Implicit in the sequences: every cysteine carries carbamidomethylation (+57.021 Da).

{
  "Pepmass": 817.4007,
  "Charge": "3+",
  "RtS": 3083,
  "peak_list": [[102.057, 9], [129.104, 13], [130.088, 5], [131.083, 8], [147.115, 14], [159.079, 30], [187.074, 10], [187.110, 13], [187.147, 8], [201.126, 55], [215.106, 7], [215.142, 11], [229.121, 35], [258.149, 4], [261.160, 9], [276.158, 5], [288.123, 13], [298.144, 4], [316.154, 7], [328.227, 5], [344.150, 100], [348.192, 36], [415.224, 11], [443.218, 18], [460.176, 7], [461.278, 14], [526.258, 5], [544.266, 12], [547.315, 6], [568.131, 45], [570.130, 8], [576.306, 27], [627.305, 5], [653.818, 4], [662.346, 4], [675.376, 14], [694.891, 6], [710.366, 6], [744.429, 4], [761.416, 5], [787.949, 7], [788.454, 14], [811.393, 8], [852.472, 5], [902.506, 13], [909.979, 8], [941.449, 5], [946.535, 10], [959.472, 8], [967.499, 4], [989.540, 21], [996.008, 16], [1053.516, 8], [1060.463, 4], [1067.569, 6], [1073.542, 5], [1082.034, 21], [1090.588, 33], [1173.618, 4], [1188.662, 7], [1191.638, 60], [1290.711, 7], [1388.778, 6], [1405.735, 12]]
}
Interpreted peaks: imm(E) (102.057), y1-H2O (129.104), y1-NH3 (130.088), a2 (131.083), y1 (147.115), b2 (159.079), y2-H2O (258.149), y2 (276.158), b3 (288.123), internal ESV-H2O (298.144), internal ESV (316.154), b5 (460.176), y5 (547.315), y6 (662.346), y13 2+ (694.891), y14 2+ (744.429), y7 (761.416), y15 2+ (787.949), precursor-H2O 3+ (811.393), y16 2+ (852.472), y17 2+ (909.979), y9 (946.535), y18 2+ (967.499), y19 2+ (996.008), y20 2+ (1053.516), y21 2+ (1082.034), y11 (1188.662), y13 (1388.778)
Ranking:
#1 TGEGDGDDESVTVELGKVDSAIEK - very strong, 99%
Modified residues: none | Elemental formula: C100H164N26O45 | Calculated monoisotopic mass: 2449.1344 Da | Mass error: +18.7 ppm | From protein: TerD family protein (RAK27_13140, A0AAW9K838) | Organism: Carnobacterium maltaromaticum | Observed mass: 2449.180 Da
Another precursor seems to contribute: DIDVTTSNLVDISNK, charge 2, m/z 817.42; its peaks: b2 (229.121), y2 (261.160), b3 (344.150), y3 (348.192), b4 (443.218), y4 (461.278), b5 (544.266), y5 (576.306), y6 (675.376), y8 (902.506), y9 (989.540), y10 (1090.588), y11 (1191.638), y12 (1290.711), y13 (1405.735)

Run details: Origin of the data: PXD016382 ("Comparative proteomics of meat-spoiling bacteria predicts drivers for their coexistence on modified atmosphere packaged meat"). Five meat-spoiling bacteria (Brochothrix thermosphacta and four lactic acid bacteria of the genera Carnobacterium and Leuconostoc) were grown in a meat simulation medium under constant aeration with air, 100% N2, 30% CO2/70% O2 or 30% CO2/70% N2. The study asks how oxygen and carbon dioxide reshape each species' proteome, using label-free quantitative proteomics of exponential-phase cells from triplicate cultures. Recorded for this sample: material: bacterial cells; medium: meat simulation medium; time: exponential growth phase. The proteins were cleaved with trypsin. Note that the data were acquired on Q Exactive HF-X with HCD fragmentation.